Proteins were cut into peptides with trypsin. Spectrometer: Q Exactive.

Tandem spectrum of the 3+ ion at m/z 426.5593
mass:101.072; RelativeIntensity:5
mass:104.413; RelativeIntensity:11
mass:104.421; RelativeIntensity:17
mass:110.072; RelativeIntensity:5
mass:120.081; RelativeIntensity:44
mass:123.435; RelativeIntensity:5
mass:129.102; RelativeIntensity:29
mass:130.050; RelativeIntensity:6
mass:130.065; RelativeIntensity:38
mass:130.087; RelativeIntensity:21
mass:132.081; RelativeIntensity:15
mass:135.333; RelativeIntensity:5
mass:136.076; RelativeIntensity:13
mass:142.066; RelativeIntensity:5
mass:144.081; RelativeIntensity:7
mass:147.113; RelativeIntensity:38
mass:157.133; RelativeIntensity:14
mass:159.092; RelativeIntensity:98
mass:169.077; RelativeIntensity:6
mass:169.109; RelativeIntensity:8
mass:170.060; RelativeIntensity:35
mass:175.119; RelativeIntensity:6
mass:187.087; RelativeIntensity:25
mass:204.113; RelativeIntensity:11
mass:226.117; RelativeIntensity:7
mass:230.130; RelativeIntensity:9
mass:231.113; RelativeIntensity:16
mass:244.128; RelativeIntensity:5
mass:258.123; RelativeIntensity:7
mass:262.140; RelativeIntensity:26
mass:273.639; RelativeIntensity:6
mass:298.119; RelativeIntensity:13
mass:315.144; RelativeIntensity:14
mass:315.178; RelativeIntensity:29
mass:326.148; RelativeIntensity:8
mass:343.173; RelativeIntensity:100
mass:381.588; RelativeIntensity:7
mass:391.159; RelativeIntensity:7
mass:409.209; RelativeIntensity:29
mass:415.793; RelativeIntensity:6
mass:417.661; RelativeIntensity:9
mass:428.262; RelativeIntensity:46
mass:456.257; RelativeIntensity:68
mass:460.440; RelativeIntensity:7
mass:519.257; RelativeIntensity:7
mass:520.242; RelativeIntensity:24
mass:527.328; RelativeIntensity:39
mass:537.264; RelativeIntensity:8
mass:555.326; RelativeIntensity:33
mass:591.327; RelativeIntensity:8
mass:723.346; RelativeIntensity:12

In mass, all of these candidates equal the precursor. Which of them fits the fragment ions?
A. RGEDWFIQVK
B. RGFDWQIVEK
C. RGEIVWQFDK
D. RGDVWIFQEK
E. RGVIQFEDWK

RGEIVWQFDK, labeled C.

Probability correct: 99%
Ions assigned:
101.072	imm Q
120.081	imm F
129.102	y1-H2O
130.087	y1-NH3
147.113	y1
159.092	imm W
244.128	y2-H2O
262.140	y2
315.144	internal WQ
315.178	a3
326.148	b3-NH3
343.173	b3
391.159	internal QFD
409.209	y3
428.262	a4
456.257	b4
519.257	y4-H2O
520.242	y4-NH3
527.328	a5
537.264	y4
555.326	b5
723.346	y5